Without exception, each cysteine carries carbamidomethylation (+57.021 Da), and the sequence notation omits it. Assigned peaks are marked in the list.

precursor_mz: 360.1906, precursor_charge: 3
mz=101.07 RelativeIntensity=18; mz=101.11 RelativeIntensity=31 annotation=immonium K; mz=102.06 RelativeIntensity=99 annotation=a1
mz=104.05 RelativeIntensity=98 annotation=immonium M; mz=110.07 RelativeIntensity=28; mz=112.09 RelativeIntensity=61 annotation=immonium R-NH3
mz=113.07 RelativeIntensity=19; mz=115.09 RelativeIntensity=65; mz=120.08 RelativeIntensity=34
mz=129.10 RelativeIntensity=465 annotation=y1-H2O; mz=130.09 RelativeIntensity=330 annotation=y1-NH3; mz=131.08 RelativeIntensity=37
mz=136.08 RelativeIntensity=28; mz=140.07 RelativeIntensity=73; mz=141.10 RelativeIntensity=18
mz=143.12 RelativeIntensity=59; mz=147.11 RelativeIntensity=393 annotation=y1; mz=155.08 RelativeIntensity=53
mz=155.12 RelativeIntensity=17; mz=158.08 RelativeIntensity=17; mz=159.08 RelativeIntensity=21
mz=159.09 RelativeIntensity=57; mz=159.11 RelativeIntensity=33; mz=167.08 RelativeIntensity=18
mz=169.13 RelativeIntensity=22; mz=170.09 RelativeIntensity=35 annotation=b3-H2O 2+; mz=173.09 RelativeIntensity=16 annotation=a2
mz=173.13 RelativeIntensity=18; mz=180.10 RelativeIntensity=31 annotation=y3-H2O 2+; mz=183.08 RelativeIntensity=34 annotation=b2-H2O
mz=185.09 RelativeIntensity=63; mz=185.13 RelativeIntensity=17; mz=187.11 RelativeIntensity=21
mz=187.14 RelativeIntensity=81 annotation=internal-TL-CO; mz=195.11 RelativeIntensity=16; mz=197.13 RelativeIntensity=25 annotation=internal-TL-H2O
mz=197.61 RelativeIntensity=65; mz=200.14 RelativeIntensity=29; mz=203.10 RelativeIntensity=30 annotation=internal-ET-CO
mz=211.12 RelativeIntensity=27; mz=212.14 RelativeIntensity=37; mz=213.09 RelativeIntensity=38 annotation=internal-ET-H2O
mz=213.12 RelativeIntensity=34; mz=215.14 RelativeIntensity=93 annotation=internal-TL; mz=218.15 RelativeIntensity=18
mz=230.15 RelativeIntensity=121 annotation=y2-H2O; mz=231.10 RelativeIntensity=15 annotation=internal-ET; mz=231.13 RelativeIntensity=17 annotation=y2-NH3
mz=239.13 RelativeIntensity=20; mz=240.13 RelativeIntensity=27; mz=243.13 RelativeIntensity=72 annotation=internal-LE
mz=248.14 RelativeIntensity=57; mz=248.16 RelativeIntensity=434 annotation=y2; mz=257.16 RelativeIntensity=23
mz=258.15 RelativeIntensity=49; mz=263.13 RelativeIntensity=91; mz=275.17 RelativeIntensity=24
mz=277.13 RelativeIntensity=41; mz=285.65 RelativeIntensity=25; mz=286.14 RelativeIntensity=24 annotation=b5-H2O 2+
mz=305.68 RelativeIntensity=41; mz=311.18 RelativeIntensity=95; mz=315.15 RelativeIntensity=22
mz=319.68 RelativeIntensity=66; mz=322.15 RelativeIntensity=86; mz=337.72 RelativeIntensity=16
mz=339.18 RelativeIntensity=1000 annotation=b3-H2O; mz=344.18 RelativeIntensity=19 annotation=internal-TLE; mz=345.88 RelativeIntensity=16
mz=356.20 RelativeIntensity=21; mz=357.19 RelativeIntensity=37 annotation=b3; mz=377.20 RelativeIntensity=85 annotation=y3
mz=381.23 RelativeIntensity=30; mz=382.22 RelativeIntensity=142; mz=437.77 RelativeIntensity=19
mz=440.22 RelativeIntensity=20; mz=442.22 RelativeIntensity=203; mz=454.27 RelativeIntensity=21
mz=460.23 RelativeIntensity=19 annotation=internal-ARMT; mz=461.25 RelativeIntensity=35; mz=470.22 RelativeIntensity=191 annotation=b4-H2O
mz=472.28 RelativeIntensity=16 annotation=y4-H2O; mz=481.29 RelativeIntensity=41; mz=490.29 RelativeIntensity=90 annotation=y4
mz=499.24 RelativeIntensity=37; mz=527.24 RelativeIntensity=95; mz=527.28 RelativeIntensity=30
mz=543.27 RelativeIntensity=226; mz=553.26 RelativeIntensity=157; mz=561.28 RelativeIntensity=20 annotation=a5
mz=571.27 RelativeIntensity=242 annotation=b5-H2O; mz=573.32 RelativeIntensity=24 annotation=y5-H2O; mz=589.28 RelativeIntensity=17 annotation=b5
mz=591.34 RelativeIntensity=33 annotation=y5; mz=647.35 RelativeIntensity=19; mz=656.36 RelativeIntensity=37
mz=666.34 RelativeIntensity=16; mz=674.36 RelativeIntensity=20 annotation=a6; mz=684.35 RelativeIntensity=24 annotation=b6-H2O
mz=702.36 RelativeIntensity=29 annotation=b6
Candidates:
* EARMTLETK (0.99)
Modifications: none
Chemical formula: C44H79N13O16S
Intensity explained: 61%
Bond coverage: 6 of 8
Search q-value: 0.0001
From protein: MICOS complex subunit Mic60 (Immt, Q8CAQ8)
Protein positions: 726-734
Protein's organism: Mus musculus
Order not shown by the fragments: E1-R3

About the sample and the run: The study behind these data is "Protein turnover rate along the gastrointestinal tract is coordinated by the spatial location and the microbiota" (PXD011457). Species: Mus musculus. The study measures protein turnover and expression of intestinal epithelial cell proteins in mice by in vivo stable isotope labelling over time. Five intestinal segments are compared, and germ-free mice are compared with conventionally raised mice. Recorded for this sample: fraction: SAX fraction pH 11. Peptides were generated by digestion with trypsin. For these spectra the fragmentation method was HCD.